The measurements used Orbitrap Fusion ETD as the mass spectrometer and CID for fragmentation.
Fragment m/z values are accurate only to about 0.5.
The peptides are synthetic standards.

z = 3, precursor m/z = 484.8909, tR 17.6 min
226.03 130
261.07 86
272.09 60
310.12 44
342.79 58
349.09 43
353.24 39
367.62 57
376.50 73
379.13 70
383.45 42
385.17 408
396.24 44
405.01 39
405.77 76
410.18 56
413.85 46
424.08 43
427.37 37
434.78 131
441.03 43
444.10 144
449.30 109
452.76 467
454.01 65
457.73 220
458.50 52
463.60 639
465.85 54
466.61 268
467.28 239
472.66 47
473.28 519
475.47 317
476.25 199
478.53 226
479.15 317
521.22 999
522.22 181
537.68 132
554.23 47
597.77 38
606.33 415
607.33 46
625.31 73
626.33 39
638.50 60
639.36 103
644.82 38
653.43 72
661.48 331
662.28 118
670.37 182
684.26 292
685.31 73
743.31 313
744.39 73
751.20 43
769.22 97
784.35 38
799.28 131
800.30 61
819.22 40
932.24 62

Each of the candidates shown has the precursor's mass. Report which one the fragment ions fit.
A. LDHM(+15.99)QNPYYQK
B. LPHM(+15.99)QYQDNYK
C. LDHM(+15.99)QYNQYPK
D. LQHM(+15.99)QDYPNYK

(D)
Matched b and y fragment ions: 2 for A, 5 for B, 2 for C and 16 for D.

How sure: very high, 99%
Matched peaks: 261.07 is y4 2+ | 310.12 is y2 | 342.79 is y5 2+ | 379.13 is b3 | 385.17 is b6 2+ | 424.08 is y3 | 457.73 is b7-H2O 2+ | 466.61 is b7 2+ | 479.15 is p-H2O 3+ | 521.22 is y4 | 522.22 is y4 isotope | 537.68 is y8 2+ | 606.33 is y9 2+ | 670.37 is y10 2+ | 684.26 is y5 | 685.31 is y5 isotope | 769.22 is b6 | 799.28 is y6 | 800.30 is y6 isotope | 932.24 is b7